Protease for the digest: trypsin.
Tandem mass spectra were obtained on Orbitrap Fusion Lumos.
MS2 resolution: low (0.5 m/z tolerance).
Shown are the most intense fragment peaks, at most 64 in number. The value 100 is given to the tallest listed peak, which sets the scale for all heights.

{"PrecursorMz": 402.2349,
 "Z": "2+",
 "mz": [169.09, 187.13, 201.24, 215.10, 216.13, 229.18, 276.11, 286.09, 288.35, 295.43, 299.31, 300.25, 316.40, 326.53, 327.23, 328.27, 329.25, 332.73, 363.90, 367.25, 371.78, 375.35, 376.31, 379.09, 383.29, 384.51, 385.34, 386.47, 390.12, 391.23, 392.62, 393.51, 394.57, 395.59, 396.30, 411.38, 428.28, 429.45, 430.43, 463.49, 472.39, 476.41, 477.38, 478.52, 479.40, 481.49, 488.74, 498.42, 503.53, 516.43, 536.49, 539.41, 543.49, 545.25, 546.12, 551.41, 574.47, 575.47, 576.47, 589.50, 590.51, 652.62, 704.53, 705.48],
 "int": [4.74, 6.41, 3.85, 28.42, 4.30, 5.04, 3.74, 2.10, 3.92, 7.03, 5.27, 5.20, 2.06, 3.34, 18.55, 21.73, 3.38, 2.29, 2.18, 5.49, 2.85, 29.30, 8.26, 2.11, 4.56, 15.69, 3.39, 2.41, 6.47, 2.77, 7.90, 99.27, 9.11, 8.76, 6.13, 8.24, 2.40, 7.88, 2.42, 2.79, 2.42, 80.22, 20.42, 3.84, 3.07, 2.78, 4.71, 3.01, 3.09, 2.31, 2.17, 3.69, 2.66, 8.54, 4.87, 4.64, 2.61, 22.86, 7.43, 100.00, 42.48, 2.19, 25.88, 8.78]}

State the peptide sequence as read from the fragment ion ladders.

The precursor appears at m/z 402.2349 with charge 2+; its neutral mass is 802.455 Da.

The y series is read from the C-terminus and starts from water plus a proton (19.018):
y2 288.35: +269.33 = a gap (could be L/I + R, in either order)
y3 375.35: +87.00 = S
y4 476.41: +101.06 = T
y5 589.50: +113.09 = L/I
y6 704.53: +115.03 = D
Final y -> MH+: 98.93 = V

Beginning at a proton (1.007), read the b ions from the N-terminus:
b2 215.10: +214.09 = a gap (could be D + V, or L/I + T, in either order)
b3 328.27: +113.17 = L/I
b5 516.43: +188.16 = a gap (could be G + M, or S + T, in either order)
From the last b ion to the whole peptide (MH+, less water): 269.02 = a gap (could be L/I + R, in either order)

Reading, N- to C-terminus: VDLTS(269.33 Da) (unresolved stretches are given as masses). I and L are not distinguished.

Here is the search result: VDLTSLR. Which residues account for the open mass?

LR weighs 269.185, for the gap of 269.33.
Whole peptide: calculated 802.455 Da, measured 802.455.

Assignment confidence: highly likely, 90%
Peak labels: 288.35 y2 | 375.35 y3 | 476.41 y4 | 589.50 y5 | 704.53 y6 | 215.10 b2 | 328.27 b3 | 516.43 b5 | 411.38 b4-H2O | 498.42 b5-H2O | 187.13 a2 | 393.51 p-H2O++ | 376.31 y3 isotope | 477.38 y4 isotope | 590.51 y5 isotope | 705.48 y6 isotope